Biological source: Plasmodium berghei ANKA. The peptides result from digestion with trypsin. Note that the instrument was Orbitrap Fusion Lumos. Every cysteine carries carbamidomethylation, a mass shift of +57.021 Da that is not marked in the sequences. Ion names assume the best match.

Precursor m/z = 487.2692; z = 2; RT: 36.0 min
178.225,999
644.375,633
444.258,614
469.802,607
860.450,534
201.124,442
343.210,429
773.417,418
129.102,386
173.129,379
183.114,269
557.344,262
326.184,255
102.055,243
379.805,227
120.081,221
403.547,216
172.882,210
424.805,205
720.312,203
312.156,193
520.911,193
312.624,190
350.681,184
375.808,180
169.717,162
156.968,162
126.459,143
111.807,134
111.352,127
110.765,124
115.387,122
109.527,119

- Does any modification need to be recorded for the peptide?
  No, nothing to report.

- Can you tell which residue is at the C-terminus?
  Residue: arginine (R).

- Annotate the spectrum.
  343.210 [y_3 +PAR]; 444.258 [y_4 +T]; 557.344 [y_5 +I]; 644.375 [y_6 +S]; 773.417 [y_7 +E]; 860.450 [y_8 +S]; 201.124 [b_2 +LS]; 326.184 [y_3-NH3]; 183.114 [b_2-H2O]; 312.156 [b_3-H2O]; 173.129 [a_2]; 102.055 [Imm-E]

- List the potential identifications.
  LSESITPAR (prob. 99%)

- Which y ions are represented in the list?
  y3, y4, y5, y6, y7 and y8.

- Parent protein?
  ATP-dependent RNA helicase, putative (PBANKA_0100900, A0A509ADB0), residues 199 to 207.

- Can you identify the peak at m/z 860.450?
  The peak at m/z 860.450 is assigned to y_8, which represents the last 8 residues (SESITPAR), charge 1+.